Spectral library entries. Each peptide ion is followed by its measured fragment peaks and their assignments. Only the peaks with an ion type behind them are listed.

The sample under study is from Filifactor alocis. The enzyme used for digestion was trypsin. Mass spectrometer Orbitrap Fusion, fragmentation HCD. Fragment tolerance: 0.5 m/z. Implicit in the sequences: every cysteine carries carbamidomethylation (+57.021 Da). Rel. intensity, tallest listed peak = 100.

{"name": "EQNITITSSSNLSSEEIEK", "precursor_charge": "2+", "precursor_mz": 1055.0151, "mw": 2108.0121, "msms": [[240.08, 16.7, "b2-18"], [258.11, 28.2, "b2"], [354.18, 56.0, "b3-18"], [372.10, 23.1, "b3"], [467.10, 17.7, "b4-18"], [485.14, 13.3, "b4"], [568.07, 40.3, "y10(2+) or b5-18"], [681.25, 27.9, "b6-18"], [699.51, 13.1, "b6"], [782.39, 10.5, "b7-18"], [783.40, 14.1, "b7-17"], [821.33, 20.6, "y7"], [1048.42, 21.9, "y9"], [1049.35, 11.6, "y9 13C"], [1135.38, 32.8, "y10"], [1136.43, 12.7, "y10 13C"], [1222.54, 22.1, "y11"], [1309.42, 49.9, "y12"], [1310.51, 17.4, "y12 13C"], [1410.58, 100.0, "y13"], [1411.47, 41.1, "y13 13C"], [1523.52, 38.3, "y14"], [1524.70, 11.9, "y14 13C"], [1624.65, 43.5, "y15"], [1625.70, 33.3, "y15 13C"]]}
Estimated probability: 0.99

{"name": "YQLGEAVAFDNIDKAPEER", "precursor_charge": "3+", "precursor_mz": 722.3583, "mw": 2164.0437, "msms": [[292.12, 100.0, "b2"], [304.20, 22.2, "y2"], [530.17, 30.0, "y4"], [536.58, 22.4, "y9(2+)"], [593.78, 20.0, "y10(2+)"], [601.26, 32.0, "y5"], [667.33, 29.6, "y11(2+)"], [752.29, 16.2, "y13(2+)"], [787.96, 45.3, "y14(2+)"], [844.42, 53.4, "y7"], [845.25, 26.5, "y7 13C"], [880.67, 58.2, "y16(2+)"], [937.73, 99.6, "y17(2+)"], [957.34, 16.4, "y8"], [1186.55, 30.4, "y10"], [1187.41, 25.7, "y10 13C"], [1333.62, 16.3, "y11"], [1404.53, 30.4, "y12"], [1405.57, 27.3, "y12 13C"]]}
Estimated probability: 0.99

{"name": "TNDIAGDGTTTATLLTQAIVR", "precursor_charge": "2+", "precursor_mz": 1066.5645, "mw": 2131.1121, "msms": [[216.20, 32.0, "b2"], [331.08, 99.6, "b3"], [416.19, 51.8, "a4"], [444.12, 34.2, "b4"], [458.28, 37.6, "y4"], [586.31, 21.6, "y5"], [687.37, 100.0, "y6"], [688.35, 49.0, "y6 13C"], [716.24, 18.2, "a8"], [744.05, 15.8, "b8"], [800.42, 76.7, "y7"], [801.49, 16.8, "y7 13C"], [913.56, 37.4, "y8"], [1014.56, 74.8, "y9"], [1015.48, 35.6, "y9 13C"], [1085.51, 45.4, "y10"], [1086.52, 17.8, "y10 13C"], [1186.65, 57.0, "y11"], [1187.72, 39.9, "y11 13C"], [1287.68, 30.6, "y12"], [1388.67, 27.3, "y13"], [1445.64, 50.7, "b15 or y14"], [1560.69, 39.1, "y15"], [1561.83, 20.4, "y15 13C"], [1617.70, 66.2, "y16"], [1618.75, 53.8, "y16 13C"], [1688.87, 24.3, "y17"], [1689.86, 26.3, "y17 13C"]]}
Estimated probability: 0.99